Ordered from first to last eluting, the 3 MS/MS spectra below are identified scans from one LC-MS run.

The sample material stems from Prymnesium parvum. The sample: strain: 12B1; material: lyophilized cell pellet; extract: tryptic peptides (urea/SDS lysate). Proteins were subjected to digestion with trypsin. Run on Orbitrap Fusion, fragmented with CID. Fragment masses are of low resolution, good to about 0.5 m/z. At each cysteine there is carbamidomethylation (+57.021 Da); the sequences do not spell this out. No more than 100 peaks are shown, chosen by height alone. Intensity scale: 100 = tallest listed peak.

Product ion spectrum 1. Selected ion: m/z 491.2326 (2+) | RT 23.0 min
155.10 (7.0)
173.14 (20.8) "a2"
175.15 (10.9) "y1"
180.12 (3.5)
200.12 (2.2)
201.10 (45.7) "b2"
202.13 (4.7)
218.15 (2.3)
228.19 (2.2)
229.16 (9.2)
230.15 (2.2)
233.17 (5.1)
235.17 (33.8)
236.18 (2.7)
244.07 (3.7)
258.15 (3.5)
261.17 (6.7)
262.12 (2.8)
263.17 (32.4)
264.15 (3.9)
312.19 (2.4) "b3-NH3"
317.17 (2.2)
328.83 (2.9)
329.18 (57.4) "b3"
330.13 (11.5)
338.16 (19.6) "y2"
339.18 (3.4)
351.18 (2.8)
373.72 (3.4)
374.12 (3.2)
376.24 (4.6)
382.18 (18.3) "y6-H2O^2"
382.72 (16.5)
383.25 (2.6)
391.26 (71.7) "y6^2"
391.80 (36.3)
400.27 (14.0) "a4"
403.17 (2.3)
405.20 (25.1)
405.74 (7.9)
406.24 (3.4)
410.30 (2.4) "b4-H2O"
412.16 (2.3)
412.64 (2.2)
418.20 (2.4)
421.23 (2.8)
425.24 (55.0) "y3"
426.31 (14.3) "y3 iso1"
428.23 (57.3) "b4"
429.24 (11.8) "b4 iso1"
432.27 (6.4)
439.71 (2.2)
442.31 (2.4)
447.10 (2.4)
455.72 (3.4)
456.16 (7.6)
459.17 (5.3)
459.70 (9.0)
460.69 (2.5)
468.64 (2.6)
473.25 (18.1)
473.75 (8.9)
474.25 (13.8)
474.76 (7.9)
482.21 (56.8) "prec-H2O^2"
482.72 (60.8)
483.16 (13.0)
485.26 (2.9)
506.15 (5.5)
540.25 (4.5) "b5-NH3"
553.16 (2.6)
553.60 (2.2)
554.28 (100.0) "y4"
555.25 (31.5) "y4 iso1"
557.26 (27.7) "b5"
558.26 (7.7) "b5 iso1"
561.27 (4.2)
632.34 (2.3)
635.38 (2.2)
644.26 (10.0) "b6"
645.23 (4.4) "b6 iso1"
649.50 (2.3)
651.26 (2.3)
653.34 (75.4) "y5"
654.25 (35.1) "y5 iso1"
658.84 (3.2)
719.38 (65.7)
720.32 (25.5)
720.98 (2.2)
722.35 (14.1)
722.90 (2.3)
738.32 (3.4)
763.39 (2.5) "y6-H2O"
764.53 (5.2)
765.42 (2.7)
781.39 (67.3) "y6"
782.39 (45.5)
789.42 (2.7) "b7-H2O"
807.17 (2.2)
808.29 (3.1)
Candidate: AEQVESYR
Chance of being right: 99%
Other possibilities: none
Formula: C41H64N12O16 | Backbone bonds with an ion: 6 of 7 | Protein match: Uncharacterized protein (AB1Y20_001363, A0AB34KCC6) | Stretches of unproven order: A1-E2

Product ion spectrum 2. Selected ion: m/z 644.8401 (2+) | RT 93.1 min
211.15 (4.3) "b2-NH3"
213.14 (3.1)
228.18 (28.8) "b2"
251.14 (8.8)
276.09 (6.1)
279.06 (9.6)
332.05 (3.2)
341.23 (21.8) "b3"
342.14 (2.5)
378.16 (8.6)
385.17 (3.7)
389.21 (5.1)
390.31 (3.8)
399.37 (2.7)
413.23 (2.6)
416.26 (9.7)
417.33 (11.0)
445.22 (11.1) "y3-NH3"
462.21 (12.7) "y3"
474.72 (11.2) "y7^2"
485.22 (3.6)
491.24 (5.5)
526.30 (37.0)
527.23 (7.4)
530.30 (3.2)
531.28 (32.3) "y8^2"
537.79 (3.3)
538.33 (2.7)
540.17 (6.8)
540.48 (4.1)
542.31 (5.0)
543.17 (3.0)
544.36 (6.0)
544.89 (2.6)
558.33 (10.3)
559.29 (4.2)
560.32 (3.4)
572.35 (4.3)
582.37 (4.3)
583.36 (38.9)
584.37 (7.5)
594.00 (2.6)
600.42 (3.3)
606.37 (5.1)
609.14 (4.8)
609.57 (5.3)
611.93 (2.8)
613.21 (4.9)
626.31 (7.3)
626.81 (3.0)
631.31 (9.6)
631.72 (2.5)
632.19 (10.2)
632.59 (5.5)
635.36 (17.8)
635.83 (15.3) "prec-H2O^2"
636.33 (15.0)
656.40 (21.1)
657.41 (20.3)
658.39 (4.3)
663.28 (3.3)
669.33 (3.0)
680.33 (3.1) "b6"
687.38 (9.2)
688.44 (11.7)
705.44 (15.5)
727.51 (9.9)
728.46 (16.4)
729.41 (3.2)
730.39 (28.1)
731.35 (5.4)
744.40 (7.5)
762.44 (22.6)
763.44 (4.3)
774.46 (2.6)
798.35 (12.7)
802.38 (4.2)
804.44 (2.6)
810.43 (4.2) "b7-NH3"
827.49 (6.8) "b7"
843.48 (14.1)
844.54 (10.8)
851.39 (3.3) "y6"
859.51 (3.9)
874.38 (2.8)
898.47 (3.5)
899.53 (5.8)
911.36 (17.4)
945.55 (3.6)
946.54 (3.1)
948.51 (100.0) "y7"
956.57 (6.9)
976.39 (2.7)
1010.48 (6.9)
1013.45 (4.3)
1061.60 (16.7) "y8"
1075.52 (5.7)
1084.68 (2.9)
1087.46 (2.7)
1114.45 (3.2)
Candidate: LNLPNQFWTR
Chance of being right: 99%
Other possibilities: none
Formula: C60H89N17O15 | Backbone bonds with an ion: 5 of 9 | Protein match: TPM domain-containing protein (AB1Y20_005930, A0AB34J340) | Stretches of unproven order: L1-N2, N5-Q6, W8-R10

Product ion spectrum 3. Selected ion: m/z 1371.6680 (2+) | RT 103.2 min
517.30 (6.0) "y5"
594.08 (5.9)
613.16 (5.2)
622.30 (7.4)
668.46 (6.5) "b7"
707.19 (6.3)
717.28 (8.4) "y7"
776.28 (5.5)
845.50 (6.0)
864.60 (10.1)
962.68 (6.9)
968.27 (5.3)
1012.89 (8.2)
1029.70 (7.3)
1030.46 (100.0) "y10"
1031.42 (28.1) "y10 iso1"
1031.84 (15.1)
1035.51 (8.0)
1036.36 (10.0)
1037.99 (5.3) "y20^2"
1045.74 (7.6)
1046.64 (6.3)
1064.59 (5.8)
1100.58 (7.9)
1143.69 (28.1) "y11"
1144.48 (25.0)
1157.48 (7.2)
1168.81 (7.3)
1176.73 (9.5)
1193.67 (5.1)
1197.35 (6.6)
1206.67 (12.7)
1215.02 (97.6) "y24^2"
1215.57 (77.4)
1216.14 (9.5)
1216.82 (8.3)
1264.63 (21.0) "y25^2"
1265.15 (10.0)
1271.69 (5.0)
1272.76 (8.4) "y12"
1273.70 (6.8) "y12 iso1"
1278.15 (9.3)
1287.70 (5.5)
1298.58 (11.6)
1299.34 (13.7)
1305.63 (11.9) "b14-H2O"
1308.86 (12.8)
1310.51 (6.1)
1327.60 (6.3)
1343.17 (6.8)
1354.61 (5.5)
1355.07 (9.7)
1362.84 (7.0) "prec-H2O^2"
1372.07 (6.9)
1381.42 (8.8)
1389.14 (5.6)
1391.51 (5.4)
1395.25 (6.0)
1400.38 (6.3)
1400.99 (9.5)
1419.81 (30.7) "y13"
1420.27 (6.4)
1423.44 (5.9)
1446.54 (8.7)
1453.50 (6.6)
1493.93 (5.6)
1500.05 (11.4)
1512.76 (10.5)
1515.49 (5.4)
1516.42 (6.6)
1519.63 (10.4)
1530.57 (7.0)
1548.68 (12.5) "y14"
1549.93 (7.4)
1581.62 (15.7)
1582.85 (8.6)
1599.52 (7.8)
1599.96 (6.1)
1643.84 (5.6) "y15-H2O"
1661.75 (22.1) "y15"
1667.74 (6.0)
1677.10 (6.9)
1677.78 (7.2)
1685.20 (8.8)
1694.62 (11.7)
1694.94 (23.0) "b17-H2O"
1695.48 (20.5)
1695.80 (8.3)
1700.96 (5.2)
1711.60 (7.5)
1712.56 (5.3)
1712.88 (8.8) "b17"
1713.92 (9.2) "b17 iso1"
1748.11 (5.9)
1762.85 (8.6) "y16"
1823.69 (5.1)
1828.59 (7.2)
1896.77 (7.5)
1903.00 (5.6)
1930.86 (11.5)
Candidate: ITVPEGAGPGTTLEFELPSEEAGSTPR
Chance of being right: 99%
Other possibilities: none
Formula: C119H188N30O44 | Backbone bonds with an ion: 12 of 26 | Protein match: PH domain-containing protein (AB1Y20_014617, A0AB34ICK0) | Stretches of unproven order: I1-T2, P4-A7, G8-T11, P18-E20, E21-A22, G23-R27